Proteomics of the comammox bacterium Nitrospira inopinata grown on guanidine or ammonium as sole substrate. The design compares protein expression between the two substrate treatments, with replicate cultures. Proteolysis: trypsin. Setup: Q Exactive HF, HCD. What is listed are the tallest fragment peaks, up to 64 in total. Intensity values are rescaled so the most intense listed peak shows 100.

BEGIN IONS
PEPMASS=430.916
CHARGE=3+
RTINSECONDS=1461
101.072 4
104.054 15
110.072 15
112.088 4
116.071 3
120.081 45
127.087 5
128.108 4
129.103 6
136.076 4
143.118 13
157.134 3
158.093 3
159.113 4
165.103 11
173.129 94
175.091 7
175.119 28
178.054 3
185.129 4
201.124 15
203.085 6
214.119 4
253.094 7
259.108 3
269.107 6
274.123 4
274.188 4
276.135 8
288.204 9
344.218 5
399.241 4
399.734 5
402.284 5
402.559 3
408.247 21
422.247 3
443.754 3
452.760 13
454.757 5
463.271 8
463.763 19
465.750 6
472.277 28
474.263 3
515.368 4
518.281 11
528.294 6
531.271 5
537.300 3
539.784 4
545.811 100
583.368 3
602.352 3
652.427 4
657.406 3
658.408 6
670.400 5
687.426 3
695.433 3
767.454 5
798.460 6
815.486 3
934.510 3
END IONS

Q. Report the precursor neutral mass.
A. 1289.726 Da, which is the difference m/z − 1.00728 multiplied by 3.

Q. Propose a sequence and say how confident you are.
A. SLFQQSGLVRR
Confidence: 0.99

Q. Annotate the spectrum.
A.
101.072	Imm-Q
112.088	Imm-R-NH3
120.081	Imm-F
158.093	y(1)-NH3+
173.129	a(2)+
175.119	y(1)+
201.124	b(2)+
276.135	int(FQ)
344.218	y(6)++
399.241	y(7)-H2O++
399.734	y(7)-NH3++
408.247	y(7)++
463.271	y(8)-H2O++
463.763	y(8)-NH3++
472.277	y(8)++
537.300	y(9)-NH3++
545.811	y(9)++
583.368	y(5)-NH3+
602.352	y(10)++
670.400	y(6)-NH3+
687.426	y(6)+
798.460	y(7)-NH3+
815.486	y(7)+

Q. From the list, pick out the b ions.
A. b2.

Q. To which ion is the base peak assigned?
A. Peak m/z 545.811 -> y(9)++: the last 9 residues (FQQSGLVRR), charge 2+.

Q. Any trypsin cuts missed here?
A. 1 left uncut: after R10.

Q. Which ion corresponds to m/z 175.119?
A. At m/z 175.119 the ion is y(1)+, which denotes the last residue (R), charge 1+.